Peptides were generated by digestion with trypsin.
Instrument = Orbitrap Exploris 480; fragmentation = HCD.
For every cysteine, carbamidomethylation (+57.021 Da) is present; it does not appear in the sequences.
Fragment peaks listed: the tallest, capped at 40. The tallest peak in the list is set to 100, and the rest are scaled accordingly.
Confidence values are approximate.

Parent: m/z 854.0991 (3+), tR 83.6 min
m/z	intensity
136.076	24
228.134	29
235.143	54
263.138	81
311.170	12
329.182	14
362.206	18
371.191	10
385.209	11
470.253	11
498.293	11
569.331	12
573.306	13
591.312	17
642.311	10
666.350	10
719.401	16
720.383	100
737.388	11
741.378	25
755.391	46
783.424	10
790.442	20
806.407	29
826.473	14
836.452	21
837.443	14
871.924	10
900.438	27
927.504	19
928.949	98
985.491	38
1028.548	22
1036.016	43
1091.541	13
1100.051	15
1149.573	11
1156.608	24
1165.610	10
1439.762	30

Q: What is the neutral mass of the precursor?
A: In daltons, 2559.275, from (m/z − 1.00728) × 3.

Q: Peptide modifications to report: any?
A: No, none to report.

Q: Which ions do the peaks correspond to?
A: y(6) = 719.401 | y(7) = 790.442 | y(8) = 927.504 | y(9) = 1028.548 | y(10) = 1156.608 | y(13) = 1439.762 | y(13)(2+) = 720.383 | y(15)(2+) = 806.407 | y(16)(2+) = 871.924 | y(17)(2+) = 900.438 | y(18)(2+) = 928.949 | y(19)(2+) = 985.491 | y(21)(2+) = 1100.051 | y(22)(2+) = 1149.573 | b(2) = 263.138 | b(3) = 362.206 | b(5) = 591.312 | y(21)-NH3(2+) = 1091.541 | b(5)-H2O = 573.306 | a(2) = 235.143 | internal VQ = 228.134 | internal VQT-H2O = 311.170 | internal VQT = 329.182 | Y immonium = 136.076

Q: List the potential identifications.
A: YVVQTLGGMGDPSVQTHATQLTTR (high)